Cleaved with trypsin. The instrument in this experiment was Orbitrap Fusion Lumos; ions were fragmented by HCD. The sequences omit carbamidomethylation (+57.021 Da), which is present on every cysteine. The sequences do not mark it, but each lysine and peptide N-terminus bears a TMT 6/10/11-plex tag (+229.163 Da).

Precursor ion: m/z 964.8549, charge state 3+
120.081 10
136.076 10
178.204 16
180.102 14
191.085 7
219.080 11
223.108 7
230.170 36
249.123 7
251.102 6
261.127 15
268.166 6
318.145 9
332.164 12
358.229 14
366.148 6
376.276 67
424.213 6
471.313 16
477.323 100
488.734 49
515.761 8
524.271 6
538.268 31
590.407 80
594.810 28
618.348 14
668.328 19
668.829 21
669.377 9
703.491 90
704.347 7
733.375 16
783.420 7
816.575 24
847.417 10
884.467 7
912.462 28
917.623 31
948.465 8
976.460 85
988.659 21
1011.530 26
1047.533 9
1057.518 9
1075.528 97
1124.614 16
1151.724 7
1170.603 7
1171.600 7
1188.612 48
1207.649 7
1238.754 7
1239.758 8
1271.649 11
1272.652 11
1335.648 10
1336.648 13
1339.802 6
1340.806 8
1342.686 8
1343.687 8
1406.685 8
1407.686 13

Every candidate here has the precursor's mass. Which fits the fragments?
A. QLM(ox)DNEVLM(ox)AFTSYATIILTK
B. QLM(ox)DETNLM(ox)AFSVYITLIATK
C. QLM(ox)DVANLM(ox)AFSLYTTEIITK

QLM(ox)DNEVLM(ox)AFTSYATIILTK, labeled A. For the b and y ions, the match counts are 20 for A, 8 for B and 8 for C.

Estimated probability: 99%
Fragment ions: 477.32 = y2, 1075.53 = b7, 703.49 = y4, 976.46 = b6, 590.41 = y3, 376.28 = y1, 1188.61 = b8, 230.17 = whole tag, 917.62 = y6, 912.46 = b6-CH4SO, 1011.53 = b7-CH4SO, 816.58 = y5, 988.66 = y7, 1124.61 = b8-CH4SO, 471.31 = b2, 733.38 = b4, 261.13 = int(LM(ox)), 618.35 = b3, 358.23 = b1, 1407.69 = b10 isotope, 1336.65 = b9 isotope, 332.16 = int(LM(ox)A), 219.08 = int(M(ox)A), 1272.65 = b9-CH4SO isotope, 1271.65 = b9-CH4SO, 847.42 = b5, 136.08 = immonium Y, 1335.65 = b9, 120.08 = immonium F, 669.38 = b4-CH4SO, 1047.53 = a7, 1057.52 = b7-H2O, 1406.69 = b10, 1340.81 = y10 isotope, 1239.76 = y9 isotope, 1343.69 = b10-CH4SO isotope, 948.47 = a6, 1342.69 = b10-CH4SO, 191.09 = int(M(ox)A-CO), 1238.75 = y9, 1171.60 = b8-H2O isotope, 783.42 = b5-CH4SO, 1151.72 = y8, 223.11 = int(SY-CO), 249.12 = int(FT), 1170.60 = b8-H2O, 366.15 = int(M(ox)AF), 1339.80 = y10, 251.10 = int(SY)